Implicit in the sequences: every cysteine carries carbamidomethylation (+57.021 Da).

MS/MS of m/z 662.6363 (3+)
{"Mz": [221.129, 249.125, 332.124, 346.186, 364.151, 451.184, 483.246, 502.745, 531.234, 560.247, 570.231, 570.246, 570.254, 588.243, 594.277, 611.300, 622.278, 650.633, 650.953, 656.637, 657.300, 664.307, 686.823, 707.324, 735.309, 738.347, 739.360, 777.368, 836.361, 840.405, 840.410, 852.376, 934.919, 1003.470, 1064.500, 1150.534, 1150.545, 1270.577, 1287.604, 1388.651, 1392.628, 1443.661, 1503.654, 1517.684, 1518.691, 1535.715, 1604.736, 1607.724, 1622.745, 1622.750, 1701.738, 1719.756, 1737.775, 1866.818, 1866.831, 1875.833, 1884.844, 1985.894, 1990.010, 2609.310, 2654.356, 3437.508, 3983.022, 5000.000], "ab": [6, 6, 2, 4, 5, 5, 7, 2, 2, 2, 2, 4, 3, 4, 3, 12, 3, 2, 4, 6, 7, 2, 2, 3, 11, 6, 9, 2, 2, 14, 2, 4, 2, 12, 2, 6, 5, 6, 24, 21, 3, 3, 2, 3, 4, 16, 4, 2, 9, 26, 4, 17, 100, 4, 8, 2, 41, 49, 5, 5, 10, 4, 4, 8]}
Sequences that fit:
1. TFDSFTHFYTQQHNGR (near certain, 99%)
Mods: none | Calculated mass: 1984.8816 Da | Precursor error: +2.7 ppm | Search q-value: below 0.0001 | Measured neutral mass: 1984.887 Da | Residues whose order the peaks leave open: N14-R16
Assigned peaks: {"221.129": "a2+", "249.125": "b2+", "346.186": "y3+", "364.151": "b3+", "451.184": "b4+", "483.246": "y4+", "594.277": "y5-NH3+", "611.300": "y5+", "656.637": "p-H2O+++", "739.360": "y6+", "836.361": "b7+", "840.405": "y7+", "1003.470": "y8+", "1150.534": "y9+", "1270.577": "y10-NH3+", "1287.604": "y10+", "1388.651": "y11+", "1503.654": "b12+", "1517.684": "y12-H2O+", "1518.691": "y12-NH3+", "1535.715": "y12+", "1604.736": "y13-H2O+", "1622.745": "y13+", "1719.756": "y14-H2O+", "1737.775": "y14+", "1866.831": "y15-H2O+", "1884.844": "y15+", "1985.894": "p+"}

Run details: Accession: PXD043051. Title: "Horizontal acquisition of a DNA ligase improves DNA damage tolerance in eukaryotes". The origin of the sample is Adineta vaga. Sample details: material: whole animal soluble protein extract. Cleaved with trypsin. The mass spectrometer used for acquisition was timsTOF Pro.